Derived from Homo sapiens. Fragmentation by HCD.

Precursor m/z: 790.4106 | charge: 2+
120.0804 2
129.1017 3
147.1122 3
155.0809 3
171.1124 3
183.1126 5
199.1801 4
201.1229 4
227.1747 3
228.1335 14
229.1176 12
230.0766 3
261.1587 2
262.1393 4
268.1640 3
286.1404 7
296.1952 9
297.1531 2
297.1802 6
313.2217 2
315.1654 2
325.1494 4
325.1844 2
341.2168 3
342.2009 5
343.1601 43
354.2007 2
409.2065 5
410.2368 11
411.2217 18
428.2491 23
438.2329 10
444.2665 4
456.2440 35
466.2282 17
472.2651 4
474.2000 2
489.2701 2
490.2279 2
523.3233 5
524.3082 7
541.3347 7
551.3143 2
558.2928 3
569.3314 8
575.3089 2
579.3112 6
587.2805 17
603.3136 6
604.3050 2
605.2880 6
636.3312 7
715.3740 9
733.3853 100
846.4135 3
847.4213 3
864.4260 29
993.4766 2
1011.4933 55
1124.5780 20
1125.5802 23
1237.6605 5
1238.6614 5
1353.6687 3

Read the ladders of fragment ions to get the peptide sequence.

With a charge of 2+, the precursor at m/z 790.4106 amounts to 1578.807 Da as a neutral molecule.

From a start of water plus a proton (19.018), the y ions read from the C-terminal end:
y1 147.1122: +128.0944 = K
y2 262.1393: +115.0271 = D
y3 409.2065: +147.0672 = F
y4 466.2282: +57.0217 = G
y5 579.3112: +113.0830 = L/I
y6 636.3312: +57.0200 = G
y7 733.3853: +97.0541 = P
y8 864.4260: +131.0407 = M
y9 1011.4933: +147.0673 = F
y10 1124.5780: +113.0847 = L/I
y11 1237.6605: +113.0825 = L/I
Final y -> MH+: 342.15 = a gap, left open

b fragments, read from the N-terminus, starting with one proton (1.007):
b? 228.1335: +227.1262 = a gap (could be A + R, or L/I + N, or Q + V, in either order)
b? 343.1601: +115.0266 = D
b? 456.2440: +113.0839 = L/I
b? 569.3314: +113.0874 = L/I

That gives <gap 227.1262>DLLFMPGLGFDK; these steps do not settle the rest. I and L are not distinguished.

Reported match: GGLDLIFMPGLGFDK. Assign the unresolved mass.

Gap 227.1262 -> GGL (227.127)
Peptide mass: 1578.812 Da (calculated).

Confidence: 0.99
Fragment ions: {"120.0804": "imm. F", "129.1017": "y1-H2O+", "147.1122": "y1+", "155.0809": "internal PG", "171.1124": "internal GL", "199.1801": "internal LI-CO", "201.1229": "internal LD-CO", "227.1747": "internal LI", "228.1335": "b3+", "229.1176": "internal LD", "261.1587": "internal IF", "262.1393": "y2+", "268.1640": "internal PGL", "286.1404": "internal GLD", "315.1654": "a4+", "325.1494": "b4-H2O+", "325.1844": "internal PGLG", "342.2009": "internal LDL", "343.1601": "b4+", "409.2065": "y3+", "428.2491": "a5+", "438.2329": "b5-H2O+", "456.2440": "b5+", "466.2282": "y4+", "489.2701": "internal DLIF", "541.3347": "a6+", "551.3143": "b6-H2O+", "569.3314": "b6+", "579.3112": "y5+", "587.2805": "internal PGLGFD", "636.3312": "y6+", "715.3740": "y7-H2O+", "733.3853": "y7+", "846.4135": "y8-H2O+", "847.4213": "y8-H2O+ iso1", "864.4260": "y8+", "993.4766": "y9-H2O+", "1011.4933": "y9+", "1124.5780": "y10+", "1125.5802": "y10+ iso1", "1237.6605": "y11+", "1238.6614": "y11+ iso1"}